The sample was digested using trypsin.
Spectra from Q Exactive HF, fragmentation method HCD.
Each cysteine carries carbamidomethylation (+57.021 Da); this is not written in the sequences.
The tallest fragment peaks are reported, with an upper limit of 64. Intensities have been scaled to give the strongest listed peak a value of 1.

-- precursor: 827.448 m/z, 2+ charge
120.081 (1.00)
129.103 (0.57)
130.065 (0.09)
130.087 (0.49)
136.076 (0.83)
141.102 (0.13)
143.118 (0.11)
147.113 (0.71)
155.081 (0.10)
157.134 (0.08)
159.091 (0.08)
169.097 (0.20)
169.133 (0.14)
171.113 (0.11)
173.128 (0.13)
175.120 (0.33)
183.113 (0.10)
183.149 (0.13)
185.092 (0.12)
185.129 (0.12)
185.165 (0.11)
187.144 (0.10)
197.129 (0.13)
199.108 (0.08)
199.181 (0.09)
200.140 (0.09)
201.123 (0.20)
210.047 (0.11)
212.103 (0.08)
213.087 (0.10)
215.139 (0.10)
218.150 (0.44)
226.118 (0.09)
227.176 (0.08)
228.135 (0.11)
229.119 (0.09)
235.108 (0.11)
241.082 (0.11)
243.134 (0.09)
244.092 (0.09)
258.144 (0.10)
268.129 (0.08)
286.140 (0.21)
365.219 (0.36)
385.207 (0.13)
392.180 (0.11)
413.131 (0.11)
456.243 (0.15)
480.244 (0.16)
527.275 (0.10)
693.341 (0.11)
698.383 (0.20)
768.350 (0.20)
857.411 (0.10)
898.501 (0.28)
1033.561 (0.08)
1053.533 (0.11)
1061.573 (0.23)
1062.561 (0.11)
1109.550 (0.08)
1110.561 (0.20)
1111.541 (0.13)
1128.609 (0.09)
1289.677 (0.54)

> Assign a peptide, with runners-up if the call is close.
IAERLDSLYLDFAK
Chance of being right: 0.99

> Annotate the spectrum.
147.113	y1
218.150	y2
365.219	y3
480.244	y4
185.129	b2
698.383	b6
898.501	b8
1061.573	b9
1289.677	b11
129.103	y1-H2O
130.087	y1-NH3
200.140	y2-H2O
201.123	y2-NH3
1053.533	y9-H2O
157.134	a2
229.119	internal LD
392.180	internal YLD
120.081	imm(F)
136.076	imm(Y)

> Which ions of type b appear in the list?
b2, b6, b8, b9 and b11.